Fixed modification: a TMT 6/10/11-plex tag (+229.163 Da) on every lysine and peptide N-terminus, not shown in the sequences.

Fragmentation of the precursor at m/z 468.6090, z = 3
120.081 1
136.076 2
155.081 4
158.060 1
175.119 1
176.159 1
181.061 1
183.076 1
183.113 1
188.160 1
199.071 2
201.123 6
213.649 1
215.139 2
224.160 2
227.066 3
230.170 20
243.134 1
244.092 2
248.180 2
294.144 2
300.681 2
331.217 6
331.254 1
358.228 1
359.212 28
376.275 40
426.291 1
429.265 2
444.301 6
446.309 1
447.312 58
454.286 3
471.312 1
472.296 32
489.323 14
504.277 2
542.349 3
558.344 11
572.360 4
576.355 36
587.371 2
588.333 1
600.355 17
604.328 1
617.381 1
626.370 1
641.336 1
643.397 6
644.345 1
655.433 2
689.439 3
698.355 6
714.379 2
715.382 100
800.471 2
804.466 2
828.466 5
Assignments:
| m/z | ion |
|---|---|
| 215.139 | int LE-CO |
| 224.160 | y2++ |
| 230.170 | intact tag |
| 243.134 | int LE |
| 244.092 | int QD |
| 331.217 | a1 |
| 359.212 | b1 |
| 376.275 | y1 |
| 444.301 | a2 |
| 447.312 | y2 |
| 454.286 | b2-H2O |
| 472.296 | b2 |
| 558.344 | y3-H2O |
| 572.360 | a3 |
| 576.355 | y3 |
| 600.355 | b3 |
| 689.439 | y4 |
| 698.355 | b4-NH3 |
| 715.382 | b4 |
| 800.471 | a5 |
| 804.466 | y5 |
| 828.466 | b5 |
Candidate: ELQDLEAK
Confidence: 99%
Could also be: none close
Modified residues: only the fixed ones | Elemental formula: C56[13C]8H108N12[15N]2O20 | Monoisotopic mass: 1402.8073 Da | Error: -1.5 ppm | Backbone bonds with an ion: 7 of 7 | Protein match: L-gulonate 3-dehydrogenase (Had1, Q9VXI1) | Residues: 51-58 | Precursor neutral mass: 1402.805 Da | Order not fixed by the main ion series: none

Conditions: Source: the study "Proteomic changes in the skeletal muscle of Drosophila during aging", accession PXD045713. The sample material stems from Drosophila melanogaster. Sample details: run type: fraction series; strain: w1118; material: thorax (skeletal muscle), male; mixed conditions: age 1 week and 8 weeks; fraction: 6. Digest: trypsin. The peptide ions were fragmented by HCD; the mass spectrometer was Orbitrap Fusion.